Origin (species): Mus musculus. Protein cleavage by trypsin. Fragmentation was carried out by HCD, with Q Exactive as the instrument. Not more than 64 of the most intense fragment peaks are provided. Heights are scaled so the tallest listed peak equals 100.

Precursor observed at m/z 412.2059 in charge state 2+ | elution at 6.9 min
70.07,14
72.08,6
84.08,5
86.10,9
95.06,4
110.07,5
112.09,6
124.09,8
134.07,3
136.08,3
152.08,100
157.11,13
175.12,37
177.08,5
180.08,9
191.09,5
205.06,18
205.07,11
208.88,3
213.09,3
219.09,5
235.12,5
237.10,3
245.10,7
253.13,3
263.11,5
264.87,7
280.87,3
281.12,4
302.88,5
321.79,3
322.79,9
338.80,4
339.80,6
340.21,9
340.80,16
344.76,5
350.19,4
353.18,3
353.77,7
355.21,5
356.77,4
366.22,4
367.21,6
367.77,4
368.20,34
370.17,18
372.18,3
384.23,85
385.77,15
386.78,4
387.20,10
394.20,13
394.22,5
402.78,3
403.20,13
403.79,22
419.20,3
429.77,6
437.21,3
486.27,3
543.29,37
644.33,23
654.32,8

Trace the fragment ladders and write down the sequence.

The precursor, m/z 412.2059 with charge state 2+, has neutral mass 822.397 Da.

From the C-terminus, the y series, with water plus one proton (19.018) as its origin:
y1 175.12: +156.10 = R
y3 387.20: +212.08 = a gap that could be D + P
y4 486.27: +99.07 = V
y5 543.29: +57.02 = G
y6 644.33: +101.04 = T
Between the last y ion and the whole peptide (MH+): 179.07 = H with the terminal +42.01

Start at 1.007 (a proton) and follow the b series from the N-terminus:
b1 180.08: +179.07 = H with the terminal +42.01
b2 281.12: +101.04 = T
b(n) 437.21: +156.09 = a gap that could be R, or G + V
MH+ minus water minus the last b ion: 368.18 = an open gap

Combined: [Acetyl]-HTGV<gap 212.08>R. These steps give only the mass of each gap.

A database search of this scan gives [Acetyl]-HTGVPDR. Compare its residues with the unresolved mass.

Gap 212.08 -> PD (212.080)
Calculated mass 822.398 Da; observed 822.397 Da.

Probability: 85%
What each peak is:
imm P: 70.07
imm V: 72.08
imm H: 110.07
imm R-NH3: 112.09
a1+: 152.08
y1-H2O+: 157.11
y1+: 175.12
b1+: 180.08
internal PD: 213.09
a2+: 253.13
b2-H2O+: 263.11
b2+: 281.12
y3-NH3+: 370.17
y3+: 387.20
prec-H2O++: 403.20
b4-H2O+: 419.20
b4+: 437.21
y4+: 486.27
y5+: 543.29
y6+: 644.33